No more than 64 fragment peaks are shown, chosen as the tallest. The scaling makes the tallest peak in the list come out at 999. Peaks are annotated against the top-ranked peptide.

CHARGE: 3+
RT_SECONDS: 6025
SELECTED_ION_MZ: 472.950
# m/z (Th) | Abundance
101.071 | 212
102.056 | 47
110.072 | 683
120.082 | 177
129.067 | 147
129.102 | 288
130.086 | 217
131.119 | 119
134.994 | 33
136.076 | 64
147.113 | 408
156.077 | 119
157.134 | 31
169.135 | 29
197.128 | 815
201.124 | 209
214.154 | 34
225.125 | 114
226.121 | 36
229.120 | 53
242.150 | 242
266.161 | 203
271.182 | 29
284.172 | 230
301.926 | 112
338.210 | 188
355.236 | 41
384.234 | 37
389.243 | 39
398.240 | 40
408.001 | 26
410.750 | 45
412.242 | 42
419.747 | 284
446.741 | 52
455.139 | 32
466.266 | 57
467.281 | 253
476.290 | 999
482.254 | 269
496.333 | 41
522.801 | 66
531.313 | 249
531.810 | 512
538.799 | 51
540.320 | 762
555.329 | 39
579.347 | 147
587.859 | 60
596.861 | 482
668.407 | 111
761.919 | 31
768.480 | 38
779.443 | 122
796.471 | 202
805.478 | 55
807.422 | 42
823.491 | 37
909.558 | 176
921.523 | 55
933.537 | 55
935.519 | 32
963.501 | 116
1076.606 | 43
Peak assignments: y1 (147.113), y2 (284.172), y4 (496.333), y6^2 (384.234), y7^2 (419.747), y8^2 (476.290), y9^2 (540.320), y10^2 (596.861), b2 (225.125), b3 (338.210), b4 (466.266), b5 (579.347), b8 (921.523), y1-H2O (129.102), y1-NH3 (130.086), y2-H2O (266.161), y7-H2O^2 (410.750), y9-H2O^2 (531.313), y9-NH3^2 (531.810), y10-H2O^2 (587.859), a2 (197.128), p-NH3^3 (467.281), internal-DL-CO (201.124), internal-LQ-CO (214.154), internal-DL (229.120), internal-LQ (242.150), internal-ILQ (355.236), immonium Q (101.071), immonium H (110.072)
Interpretation: (-17.03)-QILQLARDLVHK
Reliability: secure
Close rivals: none found
Chemical formula: C64H109N19O17 | Theoretical neutral mass: 1415.8249 Da | Matched intensity: 75% | Backbone bonds with an ion: 8 of 11 | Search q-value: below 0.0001 | Source protein: Small G protein signaling modulator 1 (Sgsm1, Q8BPQ7) | Location: 1074-1085 | Precursor neutral mass: 1415.828 Da | Residues whose order the peaks leave open: Q1-I2, R7-D8, L9-V10

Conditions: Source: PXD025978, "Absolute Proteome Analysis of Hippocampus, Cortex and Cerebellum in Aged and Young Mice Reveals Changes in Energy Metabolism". This one is from Mus musculus. The sample: strain: C57BL/10J; extract: SDS lysate, MED FASP LysC and trypsin digest. The proteins had been digested by trypsin. Setup: Q Exactive HF, HCD.